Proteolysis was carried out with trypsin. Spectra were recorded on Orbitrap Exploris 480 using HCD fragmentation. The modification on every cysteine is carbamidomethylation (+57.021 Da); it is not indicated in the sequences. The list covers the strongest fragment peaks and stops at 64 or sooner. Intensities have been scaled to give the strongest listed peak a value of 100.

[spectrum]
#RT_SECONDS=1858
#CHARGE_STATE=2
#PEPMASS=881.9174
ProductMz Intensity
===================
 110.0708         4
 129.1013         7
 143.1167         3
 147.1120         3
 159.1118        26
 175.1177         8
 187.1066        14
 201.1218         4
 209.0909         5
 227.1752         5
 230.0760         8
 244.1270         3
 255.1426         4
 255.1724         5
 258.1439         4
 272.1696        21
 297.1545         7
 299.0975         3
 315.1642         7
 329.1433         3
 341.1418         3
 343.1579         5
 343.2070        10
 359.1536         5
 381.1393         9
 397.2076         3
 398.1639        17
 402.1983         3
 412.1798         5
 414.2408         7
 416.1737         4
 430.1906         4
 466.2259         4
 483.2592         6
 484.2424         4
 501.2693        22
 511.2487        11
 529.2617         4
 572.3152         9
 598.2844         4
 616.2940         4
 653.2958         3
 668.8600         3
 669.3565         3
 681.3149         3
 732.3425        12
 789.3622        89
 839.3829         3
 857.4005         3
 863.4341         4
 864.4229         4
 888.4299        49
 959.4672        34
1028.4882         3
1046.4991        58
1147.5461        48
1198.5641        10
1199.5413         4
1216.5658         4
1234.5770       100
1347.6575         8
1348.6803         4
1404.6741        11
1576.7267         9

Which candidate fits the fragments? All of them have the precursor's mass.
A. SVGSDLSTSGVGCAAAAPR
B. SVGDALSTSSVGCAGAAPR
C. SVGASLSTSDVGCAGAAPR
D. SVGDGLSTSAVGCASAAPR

SVGDGLSTSAVGCASAAPR, choice D. Ion types: b and y; matched: 7 for A, 10 for B, 10 for C and 22 for D.

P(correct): 99%
Marked peaks: 1234.5770 y13; 789.3622 y8; 1046.4991 y11; 888.4299 y9; 1147.5461 y12; 959.4672 y10; 159.1118 a2; 501.2693 y5; 272.1696 y2; 398.1639 b5-H2O; 187.1066 b2; 732.3425 y7; 1404.6741 y15; 511.2487 b6-H2O; 343.2070 y3; 1576.7267 y17; 572.3152 y6; 1347.6575 y14; 175.1177 y1; 230.0760 GDG internal; 414.2408 y4; 315.1642 SAVG internal; 483.2592 y5-H2O; 343.1579 GDGL internal; 359.1536 b4; 258.1439 GLS internal; 529.2617 b6; 1216.5658 y13-H2O; 598.2844 b7-H2O; 416.1737 b5; 201.1218 LS internal; 255.1426 y2-NH3; 616.2940 b7; 857.4005 b10-H2O; 244.1270 b3; 341.1418 b4-H2O; 329.1433 VGDG internal; 1028.4882 y11-H2O